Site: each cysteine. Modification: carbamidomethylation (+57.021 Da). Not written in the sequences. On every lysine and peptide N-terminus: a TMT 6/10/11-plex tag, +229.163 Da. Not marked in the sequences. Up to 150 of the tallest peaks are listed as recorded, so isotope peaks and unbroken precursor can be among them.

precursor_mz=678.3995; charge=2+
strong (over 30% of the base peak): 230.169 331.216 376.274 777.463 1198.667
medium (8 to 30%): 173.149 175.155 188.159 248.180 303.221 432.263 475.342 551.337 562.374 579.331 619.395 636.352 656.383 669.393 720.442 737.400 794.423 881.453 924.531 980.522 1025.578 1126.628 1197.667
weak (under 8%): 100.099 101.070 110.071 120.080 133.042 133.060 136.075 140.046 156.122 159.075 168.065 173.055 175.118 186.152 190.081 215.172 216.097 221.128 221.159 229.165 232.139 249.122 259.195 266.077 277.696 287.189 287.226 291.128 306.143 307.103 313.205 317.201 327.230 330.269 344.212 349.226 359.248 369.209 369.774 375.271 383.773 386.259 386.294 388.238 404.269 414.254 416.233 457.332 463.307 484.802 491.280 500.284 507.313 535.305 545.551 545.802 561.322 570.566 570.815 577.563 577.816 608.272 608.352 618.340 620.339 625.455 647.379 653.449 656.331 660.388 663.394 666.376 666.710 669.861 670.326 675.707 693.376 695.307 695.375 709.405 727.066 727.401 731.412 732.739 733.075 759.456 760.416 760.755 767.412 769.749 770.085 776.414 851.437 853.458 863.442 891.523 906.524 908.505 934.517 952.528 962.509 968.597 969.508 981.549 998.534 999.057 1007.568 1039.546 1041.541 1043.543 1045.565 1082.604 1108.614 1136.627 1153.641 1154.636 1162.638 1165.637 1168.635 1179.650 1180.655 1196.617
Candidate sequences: {"TTFGTGSVK": "99%"}
Modifications: only the fixed ones
Molecular formula: C55[13C]8H104N12[15N]2O18
Cleavages seen: 8 of 8
Protein: Sushi, von Willebrand factor type A, EGF and pentraxin domain-containing protein 1-like (NEMVEDRAFT_v1g125015, A7SNM7)
Protein's organism: Nematostella vectensis
Assigned peaks:
y1+: 376.274
y2+: 475.342
y3+: 562.374
y4+: 619.395
y5+: 720.442
y6+: 777.463
y7+: 924.531
y8+: 1025.578
b1+: 331.216
b2+: 432.263
b3+: 579.331
b4+: 636.352
b5+: 737.400
b6+: 794.423
b7+: 881.453
b8+: 980.522
y1-NH3+: 359.248
y2-H2O+: 457.332
y6-H2O+: 759.456
y7-H2O+: 906.524
y8-H2O+: 1007.568
b2-H2O+: 414.254
b3-H2O+: 561.322
b4-H2O+: 618.340
b6-H2O+: 776.414
b7-H2O+: 863.442
b8-H2O+: 962.509
a1+: 303.221
a2+: 404.269
a3+: 551.337
a5+: 709.405
a7+: 853.458
a8+: 952.528
prec-H2O++: 669.393
internal-GT: 159.075
internal-GTG: 216.097
internal-TF-CO: 221.128
internal-TF: 249.122
internal-TFG: 306.143
F immonium: 120.080
cleaved tag: 230.169

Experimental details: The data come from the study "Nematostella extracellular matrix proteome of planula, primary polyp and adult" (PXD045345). The analysed material came from Nematostella vectensis. Sample details: material: decellularized mesoglea (extracellular matrix). Cleavage enzyme: trypsin. Instrument for these spectra: Q Exactive.